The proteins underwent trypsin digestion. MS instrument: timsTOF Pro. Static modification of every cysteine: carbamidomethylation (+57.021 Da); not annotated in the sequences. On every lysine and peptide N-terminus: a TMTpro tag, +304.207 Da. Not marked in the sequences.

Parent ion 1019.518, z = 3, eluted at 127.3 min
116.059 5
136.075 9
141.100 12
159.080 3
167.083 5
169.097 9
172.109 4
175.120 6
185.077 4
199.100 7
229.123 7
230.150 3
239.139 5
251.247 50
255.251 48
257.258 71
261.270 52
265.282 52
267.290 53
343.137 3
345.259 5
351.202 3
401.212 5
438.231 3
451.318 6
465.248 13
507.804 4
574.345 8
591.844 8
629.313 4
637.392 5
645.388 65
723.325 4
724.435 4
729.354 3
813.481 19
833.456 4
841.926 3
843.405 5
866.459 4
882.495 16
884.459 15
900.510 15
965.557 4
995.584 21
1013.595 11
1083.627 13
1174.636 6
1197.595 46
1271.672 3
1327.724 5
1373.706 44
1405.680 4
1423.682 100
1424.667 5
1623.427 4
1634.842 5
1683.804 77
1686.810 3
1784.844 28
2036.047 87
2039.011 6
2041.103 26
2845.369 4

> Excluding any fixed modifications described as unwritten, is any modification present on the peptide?
No, none.

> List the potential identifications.
TPAAPASLCVTPYPEPSECSWK
Conf.: near certain

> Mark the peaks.
y1 451.318 | y2 637.392 | y3 724.435 | y4 884.459 | y7 1197.595 | y9 1423.682 | y11 1683.804 | y12 1784.844 | b3 574.345 | b4 645.388 | b6 813.481 | b7 900.510 | b8 1013.595 | y4-H2O 866.459 | y9-H2O 1405.680 | b7-H2O 882.495 | b8-H2O 995.584 | Imm-Y 136.075

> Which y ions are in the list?
y1, y2, y3, y4, y7, y9, y11 and y12.